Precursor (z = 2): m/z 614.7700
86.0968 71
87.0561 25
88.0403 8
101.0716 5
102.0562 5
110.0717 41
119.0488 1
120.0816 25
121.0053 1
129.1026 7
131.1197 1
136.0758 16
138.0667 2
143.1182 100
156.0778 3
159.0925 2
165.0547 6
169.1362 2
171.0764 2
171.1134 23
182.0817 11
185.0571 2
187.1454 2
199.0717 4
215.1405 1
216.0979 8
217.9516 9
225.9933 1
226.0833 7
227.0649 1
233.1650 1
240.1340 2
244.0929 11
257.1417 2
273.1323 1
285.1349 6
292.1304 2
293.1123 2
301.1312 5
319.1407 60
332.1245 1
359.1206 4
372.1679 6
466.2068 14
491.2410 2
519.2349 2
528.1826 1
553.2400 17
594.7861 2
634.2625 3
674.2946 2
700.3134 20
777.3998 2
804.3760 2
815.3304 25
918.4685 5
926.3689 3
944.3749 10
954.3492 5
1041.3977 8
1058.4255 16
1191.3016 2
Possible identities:
#1 GLNEDFSFHY | 0.99
Intensity explained: 86%
Species: Homo sapiens
Observed mass: 1227.525 Da
Stretches of unproven order: G1-L2
Fragment annotation: 86.0968 immonium L/I, 87.0561 immonium N, 88.0403 immonium D, 102.0562 immonium E, 110.0717 immonium H, 120.0816 immonium F, 136.0758 immonium Y, 143.1182 a2, 171.1134 b2, 182.0817 y1, 216.0979 NE-CO internal, 226.0833 NE-H2O internal, 244.0929 NE internal, 257.1417 FH-CO internal, 285.1349 FH internal, 301.1312 y2-H2O, 319.1407 y2, 359.1206 NED internal, 372.1679 SFH internal, 466.2068 y3, 519.2349 FSFH internal, 553.2400 y4, 700.3134 y5, 815.3304 y6, 926.3689 y7-H2O, 944.3749 y7, 1041.3977 y8-NH3, 1058.4255 y8

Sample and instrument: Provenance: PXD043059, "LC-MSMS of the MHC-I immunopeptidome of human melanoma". This sample is of Homo sapiens origin. Conditions of this sample: extract: MHC class I immunoprecipitated peptides. Enzyme: none (no digestion step). The measurements were made on orbitrap.